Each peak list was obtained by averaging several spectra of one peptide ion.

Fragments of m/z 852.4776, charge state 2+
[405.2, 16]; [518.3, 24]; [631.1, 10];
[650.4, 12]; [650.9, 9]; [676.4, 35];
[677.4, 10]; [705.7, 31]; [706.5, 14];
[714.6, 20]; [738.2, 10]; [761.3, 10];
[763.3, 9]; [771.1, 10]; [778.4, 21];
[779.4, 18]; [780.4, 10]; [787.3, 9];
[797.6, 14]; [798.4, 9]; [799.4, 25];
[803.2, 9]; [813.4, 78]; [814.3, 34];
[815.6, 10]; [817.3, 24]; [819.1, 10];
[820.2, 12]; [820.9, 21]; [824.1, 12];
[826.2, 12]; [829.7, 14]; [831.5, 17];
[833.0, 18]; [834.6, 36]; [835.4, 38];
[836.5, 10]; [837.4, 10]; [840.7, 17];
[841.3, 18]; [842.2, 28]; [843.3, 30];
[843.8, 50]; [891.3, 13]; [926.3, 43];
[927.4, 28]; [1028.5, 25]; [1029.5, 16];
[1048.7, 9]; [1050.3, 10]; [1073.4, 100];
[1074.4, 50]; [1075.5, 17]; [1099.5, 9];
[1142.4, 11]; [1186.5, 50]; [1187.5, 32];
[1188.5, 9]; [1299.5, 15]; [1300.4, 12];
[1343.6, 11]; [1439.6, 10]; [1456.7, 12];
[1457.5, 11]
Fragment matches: 405.2 [b3]; 518.3 [b4]; 631.1 [b5]; 650.4 [y11²⁺]; 676.4 [y6]; 677.4 [y6 isotope]; 714.6 [y12²⁺]; 761.3 [b6-NH3]; 771.1 [y13²⁺]; 778.4 [b6]; 813.4 [y7]; 814.3 [y7 isotope]; 843.8 [p-H2O²⁺]; 891.3 [b7]; 926.3 [y8]; 927.4 [y8 isotope]; 1028.5 [b8]; 1029.5 [b8 isotope]; 1073.4 [y9]; 1074.4 [y9 isotope]; 1142.4 [b9]; 1186.5 [y10]; 1187.5 [y10 isotope]; 1299.5 [y11]; 1300.4 [y11 isotope]; 1343.6 [b11]; 1456.7 [b12]; 1457.5 [b12 isotope]
Best match: YLQIIFLHNNSITK
Estimated probability: 0.99
Formula: C80H126N20O21
Explained intensity: 57%
Cleavages seen: 11 of 13
Stretches of unproven order: N10-S11, T13-K14

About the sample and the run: The sample material stems from Rattus norvegicus. Note that fragmentation was by CID. Expect fragment mass errors of up to 0.5 m/z.